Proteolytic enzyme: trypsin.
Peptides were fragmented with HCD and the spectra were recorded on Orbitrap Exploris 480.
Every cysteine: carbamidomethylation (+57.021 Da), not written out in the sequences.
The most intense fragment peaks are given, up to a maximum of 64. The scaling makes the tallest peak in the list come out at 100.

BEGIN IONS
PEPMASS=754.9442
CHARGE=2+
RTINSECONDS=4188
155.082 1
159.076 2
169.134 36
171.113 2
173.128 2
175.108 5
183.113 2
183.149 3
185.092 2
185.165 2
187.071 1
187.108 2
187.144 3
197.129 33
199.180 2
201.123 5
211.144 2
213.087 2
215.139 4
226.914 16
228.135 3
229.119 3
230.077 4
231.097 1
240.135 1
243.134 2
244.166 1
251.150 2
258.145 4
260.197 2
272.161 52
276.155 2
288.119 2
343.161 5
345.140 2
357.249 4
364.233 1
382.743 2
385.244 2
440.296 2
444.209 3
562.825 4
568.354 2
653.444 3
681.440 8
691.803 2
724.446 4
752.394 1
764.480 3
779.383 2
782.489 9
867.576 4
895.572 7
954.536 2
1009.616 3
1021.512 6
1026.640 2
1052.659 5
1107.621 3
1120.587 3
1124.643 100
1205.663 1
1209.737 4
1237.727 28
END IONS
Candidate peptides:
#1 GILRQITLNDLPVG, 98%
PTMs: none | Mass error: +1.1 ppm | Explained intensity: 80% | Bonds covered: 10 of 13 | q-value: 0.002 | Neutral mass: 1507.874 Da | Termini: one end was not made by the enzyme
Identified fragments:
175.108 → y2
272.161 → y3
385.244 → y4
171.113 → b2
440.296 → b4
568.354 → b5
681.440 → b6
782.489 → b7
895.572 → b8
1009.616 → b9
1124.643 → b10
562.825 → b10^2
1237.727 → b11
764.480 → b7-18
382.743 → b7-18^2
1107.621 → b10-17
653.444 → a6
867.576 → a8
1209.737 → a11
169.134 → internal PV-28
183.149 → internal LP-28
187.144 → internal IT-28
197.129 → internal PV
201.123 → internal DL-28
211.144 → internal LP
215.139 → internal IT
228.135 → internal LN
229.119 → internal DL
230.077 → internal ND
343.161 → internal LND
444.209 → internal TLND